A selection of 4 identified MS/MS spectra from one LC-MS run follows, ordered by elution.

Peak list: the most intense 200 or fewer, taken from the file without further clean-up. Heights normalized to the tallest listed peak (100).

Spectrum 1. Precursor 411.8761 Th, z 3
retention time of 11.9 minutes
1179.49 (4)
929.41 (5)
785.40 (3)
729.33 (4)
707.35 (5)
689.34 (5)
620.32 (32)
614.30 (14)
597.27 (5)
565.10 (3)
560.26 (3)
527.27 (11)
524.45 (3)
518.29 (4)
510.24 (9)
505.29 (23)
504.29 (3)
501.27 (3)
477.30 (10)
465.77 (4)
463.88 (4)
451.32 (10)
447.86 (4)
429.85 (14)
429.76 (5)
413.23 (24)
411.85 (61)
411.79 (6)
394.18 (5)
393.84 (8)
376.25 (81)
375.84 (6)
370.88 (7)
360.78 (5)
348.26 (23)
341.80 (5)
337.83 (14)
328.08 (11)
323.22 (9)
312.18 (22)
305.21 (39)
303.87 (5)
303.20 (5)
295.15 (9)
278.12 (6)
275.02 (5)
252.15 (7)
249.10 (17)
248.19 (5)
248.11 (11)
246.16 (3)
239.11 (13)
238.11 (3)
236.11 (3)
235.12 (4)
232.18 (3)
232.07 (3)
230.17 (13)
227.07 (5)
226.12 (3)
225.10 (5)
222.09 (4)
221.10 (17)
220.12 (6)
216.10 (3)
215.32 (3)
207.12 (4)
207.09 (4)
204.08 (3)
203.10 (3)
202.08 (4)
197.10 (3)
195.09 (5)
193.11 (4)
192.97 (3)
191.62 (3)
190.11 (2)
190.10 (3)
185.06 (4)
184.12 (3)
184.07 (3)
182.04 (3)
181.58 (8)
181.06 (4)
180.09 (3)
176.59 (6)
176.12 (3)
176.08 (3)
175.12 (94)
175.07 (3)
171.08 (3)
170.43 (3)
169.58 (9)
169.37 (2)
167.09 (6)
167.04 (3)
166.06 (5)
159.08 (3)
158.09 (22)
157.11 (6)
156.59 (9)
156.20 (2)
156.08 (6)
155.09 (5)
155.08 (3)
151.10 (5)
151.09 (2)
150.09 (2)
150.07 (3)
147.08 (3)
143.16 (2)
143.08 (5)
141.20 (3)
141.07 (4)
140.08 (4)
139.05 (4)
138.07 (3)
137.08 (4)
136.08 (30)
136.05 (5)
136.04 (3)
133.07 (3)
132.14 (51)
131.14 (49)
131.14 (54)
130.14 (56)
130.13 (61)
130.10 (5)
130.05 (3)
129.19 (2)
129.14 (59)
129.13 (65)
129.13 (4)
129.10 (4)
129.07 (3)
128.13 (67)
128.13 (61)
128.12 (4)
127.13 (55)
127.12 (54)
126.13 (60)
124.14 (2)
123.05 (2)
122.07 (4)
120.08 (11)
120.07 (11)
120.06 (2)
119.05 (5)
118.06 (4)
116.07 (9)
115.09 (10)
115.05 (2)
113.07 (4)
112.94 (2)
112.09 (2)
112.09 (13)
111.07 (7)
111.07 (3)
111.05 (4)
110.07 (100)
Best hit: [+304.2071]-AEDSNTHR, 99%
PTMs: a TMTpro tag on the N-terminus | Intensity explained: 66% | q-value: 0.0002 | Precursor neutral mass: 1232.606 Da
Matched peaks: 110.07 Imm-H, 111.07 Imm-H M+1, 112.09 Imm-R-NH3, 126.13 reporter ion, 127.12 reporter ion, 127.13 reporter ion, 128.12 reporter ion, 128.13 reporter ion, 128.13 reporter ion, 129.13 reporter ion, 129.13 reporter ion, 129.14 reporter ion, 130.13 reporter ion, 130.14 reporter ion, 131.14 reporter ion, 131.14 reporter ion, 132.14 reporter ion, 156.59 y2++, 157.11 y1-H2O, 158.09 y1-NH3, 175.12 y1, 176.12 y1 M+1, 184.07 int SN-H2O, 202.08 int SN, 216.10 int NT, 221.10 int TH-H2O, 239.11 int TH, 295.15 y2-NH3, 305.21 tag ion, 312.18 y2, 348.26 a1, 376.25 b1, 477.30 a2, 505.29 b2, 510.24 y4-NH3, 527.27 y4, 597.27 y5-NH3, 614.30 y5, 620.32 b3, 689.34 b4-H2O, 707.35 b4, 729.33 y6

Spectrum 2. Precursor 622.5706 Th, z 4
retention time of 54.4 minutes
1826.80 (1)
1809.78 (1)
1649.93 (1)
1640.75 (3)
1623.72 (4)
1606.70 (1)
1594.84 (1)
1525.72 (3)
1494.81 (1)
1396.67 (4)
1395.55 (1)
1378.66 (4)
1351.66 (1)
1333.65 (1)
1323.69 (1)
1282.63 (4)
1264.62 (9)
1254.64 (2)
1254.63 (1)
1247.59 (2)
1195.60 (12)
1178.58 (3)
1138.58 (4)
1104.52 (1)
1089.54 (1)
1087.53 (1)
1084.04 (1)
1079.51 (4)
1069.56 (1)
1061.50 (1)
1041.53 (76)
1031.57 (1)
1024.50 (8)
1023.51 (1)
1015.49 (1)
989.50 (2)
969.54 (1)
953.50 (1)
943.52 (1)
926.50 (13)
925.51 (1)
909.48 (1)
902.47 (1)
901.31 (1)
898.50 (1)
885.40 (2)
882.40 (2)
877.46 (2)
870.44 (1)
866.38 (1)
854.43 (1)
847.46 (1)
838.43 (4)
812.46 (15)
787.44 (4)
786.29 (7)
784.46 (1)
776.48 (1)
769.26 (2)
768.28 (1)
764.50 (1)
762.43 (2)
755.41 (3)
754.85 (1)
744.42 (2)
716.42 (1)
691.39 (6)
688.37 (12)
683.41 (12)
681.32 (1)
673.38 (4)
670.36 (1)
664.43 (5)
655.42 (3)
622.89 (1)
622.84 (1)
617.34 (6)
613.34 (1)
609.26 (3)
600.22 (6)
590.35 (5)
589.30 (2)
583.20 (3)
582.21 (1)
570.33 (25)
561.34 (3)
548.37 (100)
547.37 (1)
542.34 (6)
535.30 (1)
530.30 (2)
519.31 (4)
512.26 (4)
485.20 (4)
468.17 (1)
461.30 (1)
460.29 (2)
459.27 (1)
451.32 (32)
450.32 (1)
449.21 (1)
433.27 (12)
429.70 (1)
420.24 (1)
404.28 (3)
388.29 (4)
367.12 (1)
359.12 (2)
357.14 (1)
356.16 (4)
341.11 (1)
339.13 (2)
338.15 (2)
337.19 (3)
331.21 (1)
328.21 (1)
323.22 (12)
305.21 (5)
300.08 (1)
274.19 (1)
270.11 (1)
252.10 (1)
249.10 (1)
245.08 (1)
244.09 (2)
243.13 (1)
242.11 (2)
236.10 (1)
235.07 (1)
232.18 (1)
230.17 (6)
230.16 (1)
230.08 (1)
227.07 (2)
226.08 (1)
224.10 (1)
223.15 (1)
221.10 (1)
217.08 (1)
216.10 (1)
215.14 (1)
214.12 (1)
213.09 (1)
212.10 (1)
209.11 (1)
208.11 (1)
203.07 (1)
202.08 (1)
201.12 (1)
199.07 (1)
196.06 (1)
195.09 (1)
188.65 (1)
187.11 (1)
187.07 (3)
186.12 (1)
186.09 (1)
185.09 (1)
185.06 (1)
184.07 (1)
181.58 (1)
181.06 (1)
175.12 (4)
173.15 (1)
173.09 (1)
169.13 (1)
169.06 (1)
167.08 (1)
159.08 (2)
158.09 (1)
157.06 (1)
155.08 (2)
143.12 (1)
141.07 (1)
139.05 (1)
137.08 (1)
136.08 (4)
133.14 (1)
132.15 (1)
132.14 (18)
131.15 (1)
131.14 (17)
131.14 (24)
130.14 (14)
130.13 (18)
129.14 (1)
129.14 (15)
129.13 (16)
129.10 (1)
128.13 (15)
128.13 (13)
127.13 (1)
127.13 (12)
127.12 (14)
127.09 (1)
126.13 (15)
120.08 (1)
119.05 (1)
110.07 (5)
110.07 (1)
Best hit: [+304.2071]-QHLENDPGSNEDADIPK[+304.2071], 99%
PTMs: a TMTpro tag on the N-terminus and a TMTpro tag on K17 | Intensity explained: 76% | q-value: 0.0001 | Precursor neutral mass: 2486.253 Da
Matched peaks: 110.07 Imm-H, 126.13 reporter ion, 127.09 int PG-CO, 127.12 reporter ion, 127.13 reporter ion, 127.13 reporter ion, 128.13 reporter ion, 128.13 reporter ion, 129.13 reporter ion, 129.14 reporter ion, 129.14 reporter ion, 130.13 reporter ion, 130.14 reporter ion, 131.14 reporter ion, 131.14 reporter ion, 131.15 reporter ion, 132.14 reporter ion, 132.15 reporter ion, 133.14 reporter ion, 155.08 int PG, 159.08 int DA-CO, 184.07 int SN-H2O, 185.09 int DP-CO, 187.07 int DA, 202.08 int SN, 213.09 int DP, 215.14 int LE-CO, 216.10 int EN-CO, 217.08 int ED-CO, 224.10 int PGS-H2O, 226.08 int EN-H2O, 227.07 int ED-H2O, 230.08 int ND, 242.11 int PGS, 243.13 int LE, 244.09 int EN, 245.08 int ED, 270.11 int DPG, 305.21 tag ion, 341.11 int END-H2O, 356.16 int PGSN, 357.14 int DPGS, 359.12 int END, 433.27 b1, 451.32 y1, 485.20 int PGSNE, 512.26 b6-H2O++, 542.34 a2, 548.37 y2, 570.33 b2, 589.30 b8-H2O++, 600.22 int PGSNED, 655.42 a3, 683.41 b3, 754.85 b11-NH3++, 776.48 y4, 784.46 a4, 812.46 b4, 898.50 a5, 909.48 b5-NH3, 926.50 b5, 1023.51 b6-H2O, 1024.50 b6-NH3, 1041.53 b6, 1138.58 b7, 1178.58 b8-NH3, 1195.60 b8, 1254.64 a9, 1264.62 b9-H2O, 1282.63 b9, 1378.66 b10-H2O, 1396.67 b10, 1525.72 b11, 1623.72 b12-NH3, 1640.75 b12, 1809.78 b14-NH3, 1826.80 b14

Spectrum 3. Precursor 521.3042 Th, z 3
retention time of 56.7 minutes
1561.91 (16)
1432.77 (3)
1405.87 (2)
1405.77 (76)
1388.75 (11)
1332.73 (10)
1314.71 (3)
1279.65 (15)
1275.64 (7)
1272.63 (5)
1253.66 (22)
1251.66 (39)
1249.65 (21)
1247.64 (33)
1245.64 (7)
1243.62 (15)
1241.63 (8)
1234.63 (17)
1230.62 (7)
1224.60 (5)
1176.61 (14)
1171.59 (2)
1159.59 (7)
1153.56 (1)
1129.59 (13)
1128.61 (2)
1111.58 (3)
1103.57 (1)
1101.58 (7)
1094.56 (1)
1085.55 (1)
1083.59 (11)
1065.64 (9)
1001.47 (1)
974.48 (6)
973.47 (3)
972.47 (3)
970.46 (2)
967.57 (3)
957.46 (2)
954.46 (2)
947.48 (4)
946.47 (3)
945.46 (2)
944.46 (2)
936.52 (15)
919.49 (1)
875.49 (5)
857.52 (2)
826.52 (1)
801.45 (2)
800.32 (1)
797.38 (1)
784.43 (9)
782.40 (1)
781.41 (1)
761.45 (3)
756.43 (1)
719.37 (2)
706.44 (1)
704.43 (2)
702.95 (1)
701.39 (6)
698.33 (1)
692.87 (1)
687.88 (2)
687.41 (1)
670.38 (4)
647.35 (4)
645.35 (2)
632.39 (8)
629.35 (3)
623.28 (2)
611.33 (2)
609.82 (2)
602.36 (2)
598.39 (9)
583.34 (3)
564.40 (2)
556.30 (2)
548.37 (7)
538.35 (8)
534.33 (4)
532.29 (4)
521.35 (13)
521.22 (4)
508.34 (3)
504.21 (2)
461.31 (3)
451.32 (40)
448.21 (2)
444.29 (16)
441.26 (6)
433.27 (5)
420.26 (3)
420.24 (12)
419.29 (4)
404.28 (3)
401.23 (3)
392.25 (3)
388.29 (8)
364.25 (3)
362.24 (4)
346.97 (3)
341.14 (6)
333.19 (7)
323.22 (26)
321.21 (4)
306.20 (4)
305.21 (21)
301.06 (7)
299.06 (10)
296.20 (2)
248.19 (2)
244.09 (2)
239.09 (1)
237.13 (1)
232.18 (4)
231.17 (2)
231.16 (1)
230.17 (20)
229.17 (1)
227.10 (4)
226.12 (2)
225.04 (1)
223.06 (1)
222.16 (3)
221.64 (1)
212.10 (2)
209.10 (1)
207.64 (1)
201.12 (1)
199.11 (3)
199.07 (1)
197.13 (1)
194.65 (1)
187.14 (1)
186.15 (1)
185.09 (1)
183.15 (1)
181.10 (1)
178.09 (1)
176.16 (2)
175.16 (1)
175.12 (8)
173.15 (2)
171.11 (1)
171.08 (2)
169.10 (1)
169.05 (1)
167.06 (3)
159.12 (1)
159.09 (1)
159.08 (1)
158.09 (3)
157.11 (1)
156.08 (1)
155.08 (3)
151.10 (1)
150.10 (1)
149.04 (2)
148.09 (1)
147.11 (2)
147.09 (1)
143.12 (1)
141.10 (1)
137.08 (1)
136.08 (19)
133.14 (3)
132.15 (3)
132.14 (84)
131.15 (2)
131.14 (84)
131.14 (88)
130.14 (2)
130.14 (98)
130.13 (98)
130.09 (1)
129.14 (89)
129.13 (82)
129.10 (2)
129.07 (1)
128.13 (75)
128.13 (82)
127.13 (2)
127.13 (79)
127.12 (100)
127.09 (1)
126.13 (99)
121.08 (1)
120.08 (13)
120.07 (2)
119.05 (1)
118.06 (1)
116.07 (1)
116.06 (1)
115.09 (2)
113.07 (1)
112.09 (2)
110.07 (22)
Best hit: [+304.2071]-RPENYFK[+304.2071], 99%
PTMs: a TMTpro tag on the N-terminus and a TMTpro tag on K7 | Intensity explained: 61% | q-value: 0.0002 | Precursor neutral mass: 1560.891 Da
Matched peaks: 112.09 Imm-R-NH3, 120.08 Imm-F, 121.08 Imm-F M+1, 126.13 reporter ion, 127.12 reporter ion, 127.13 reporter ion, 127.13 reporter ion, 128.13 reporter ion, 128.13 reporter ion, 129.13 reporter ion, 129.14 reporter ion, 130.13 reporter ion, 130.14 reporter ion, 130.14 reporter ion, 131.14 reporter ion, 131.14 reporter ion, 131.15 reporter ion, 132.14 reporter ion, 132.15 reporter ion, 133.14 reporter ion, 136.08 Imm-Y, 137.08 Imm-Y M+1, 231.16 b1++, 305.21 tag ion, 401.23 b4++, 451.32 y1, 461.31 b1, 556.30 b6++, 598.39 y2, 670.38 b3-NH3, 687.41 b3, 761.45 y3, 784.43 b4-NH3, 801.45 b4, 875.49 y4, 947.48 b5-NH3, 1083.59 a6, 1094.56 b6-NH3, 1101.58 y6, 1111.58 b6

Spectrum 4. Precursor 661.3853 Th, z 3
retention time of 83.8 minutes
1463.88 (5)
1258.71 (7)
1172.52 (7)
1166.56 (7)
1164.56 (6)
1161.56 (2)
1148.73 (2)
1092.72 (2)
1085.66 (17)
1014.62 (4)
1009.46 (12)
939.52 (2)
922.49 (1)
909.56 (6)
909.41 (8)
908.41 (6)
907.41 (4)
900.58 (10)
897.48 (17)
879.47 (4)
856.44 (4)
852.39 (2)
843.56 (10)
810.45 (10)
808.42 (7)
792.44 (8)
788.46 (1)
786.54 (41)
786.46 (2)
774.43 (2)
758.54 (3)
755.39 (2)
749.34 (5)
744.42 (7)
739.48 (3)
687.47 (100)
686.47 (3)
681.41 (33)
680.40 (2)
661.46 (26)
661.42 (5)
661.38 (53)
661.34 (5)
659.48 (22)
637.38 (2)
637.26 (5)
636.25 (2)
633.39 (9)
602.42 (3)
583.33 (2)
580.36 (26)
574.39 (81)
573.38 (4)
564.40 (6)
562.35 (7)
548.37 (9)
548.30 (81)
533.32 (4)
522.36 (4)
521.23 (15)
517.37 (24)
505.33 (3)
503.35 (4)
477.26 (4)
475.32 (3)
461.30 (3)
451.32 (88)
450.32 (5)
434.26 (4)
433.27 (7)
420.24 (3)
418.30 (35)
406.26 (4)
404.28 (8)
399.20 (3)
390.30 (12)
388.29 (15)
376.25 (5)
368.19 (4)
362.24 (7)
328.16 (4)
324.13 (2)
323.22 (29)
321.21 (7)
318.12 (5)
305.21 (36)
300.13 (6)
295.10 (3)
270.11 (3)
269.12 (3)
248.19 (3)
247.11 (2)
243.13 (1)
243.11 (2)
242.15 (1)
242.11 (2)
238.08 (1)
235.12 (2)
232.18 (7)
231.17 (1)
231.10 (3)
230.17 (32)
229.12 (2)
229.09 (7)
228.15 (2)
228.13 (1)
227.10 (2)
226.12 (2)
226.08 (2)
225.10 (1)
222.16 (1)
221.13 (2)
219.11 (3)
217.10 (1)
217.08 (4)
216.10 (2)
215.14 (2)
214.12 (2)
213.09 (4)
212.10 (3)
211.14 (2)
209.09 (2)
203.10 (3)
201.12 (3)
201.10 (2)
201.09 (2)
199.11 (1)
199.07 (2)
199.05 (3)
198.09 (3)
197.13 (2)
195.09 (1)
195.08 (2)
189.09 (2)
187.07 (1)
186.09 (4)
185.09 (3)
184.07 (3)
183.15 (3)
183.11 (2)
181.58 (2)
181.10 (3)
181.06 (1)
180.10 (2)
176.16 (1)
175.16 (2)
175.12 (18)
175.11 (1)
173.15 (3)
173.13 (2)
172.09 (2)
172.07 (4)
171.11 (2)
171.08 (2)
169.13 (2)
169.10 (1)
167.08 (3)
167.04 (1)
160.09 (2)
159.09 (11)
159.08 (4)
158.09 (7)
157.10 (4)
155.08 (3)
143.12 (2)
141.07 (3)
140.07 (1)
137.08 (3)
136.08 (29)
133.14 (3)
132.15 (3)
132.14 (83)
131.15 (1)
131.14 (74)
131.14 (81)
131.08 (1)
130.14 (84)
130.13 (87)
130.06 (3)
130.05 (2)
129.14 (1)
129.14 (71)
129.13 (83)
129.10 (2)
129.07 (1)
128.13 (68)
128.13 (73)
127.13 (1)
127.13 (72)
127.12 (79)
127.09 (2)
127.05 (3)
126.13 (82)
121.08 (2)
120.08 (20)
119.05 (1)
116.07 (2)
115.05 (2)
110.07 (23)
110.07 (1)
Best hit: [+304.2071]-LVGIVGGNASETEK[+304.2071], 99%
PTMs: a TMTpro tag on the N-terminus and a TMTpro tag on K14 | Intensity explained: 70% | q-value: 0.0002 | Precursor neutral mass: 1981.134 Da
Matched peaks: 115.05 int GG, 126.13 reporter ion, 127.12 reporter ion, 127.13 reporter ion, 127.13 reporter ion, 128.13 reporter ion, 128.13 reporter ion, 129.10 int VG-CO, 129.13 reporter ion, 129.14 reporter ion, 129.14 reporter ion, 130.13 reporter ion, 130.14 reporter ion, 131.08 int AS-CO, 131.14 reporter ion, 131.14 reporter ion, 131.15 reporter ion, 132.14 reporter ion, 132.15 reporter ion, 133.14 reporter ion, 141.07 int AS-H2O, 143.12 int GI-CO, 157.10 int VG, 158.09 int NA-CO, 159.08 int AS, 171.11 int GI, 172.07 int GN, 186.09 int NA, 189.09 int SE-CO, 199.07 int SE-H2O, 203.10 int ET-CO, 213.09 int ET-H2O, 214.12 int VGG, 217.08 int SE, 229.09 int GGN, 231.10 int ET, 243.11 int GNA, 300.13 int GGNA, 305.21 tag ion, 328.16 int VGGN, 390.30 a1, 418.30 b1, 451.32 y1, 517.37 b2, 562.35 y2-H2O, 574.39 b3, 580.36 y2, 659.48 a4, 661.38 precursor+++, 681.41 y3, 687.47 b4, 758.54 a5, 786.54 b5, 792.44 y4-H2O, 810.45 y4, 843.56 b6, 879.47 y5-H2O, 897.48 y5, 900.58 b7, 1014.62 b8, 1085.66 b9

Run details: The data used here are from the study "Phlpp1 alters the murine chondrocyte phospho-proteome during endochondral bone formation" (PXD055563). The sample analysed here came from Mus musculus. Recorded for this sample: material: chondrocytes; extract: total protein (unenriched); fraction: 11. Proteolysis: trypsin. The instrument was Orbitrap Fusion Lumos.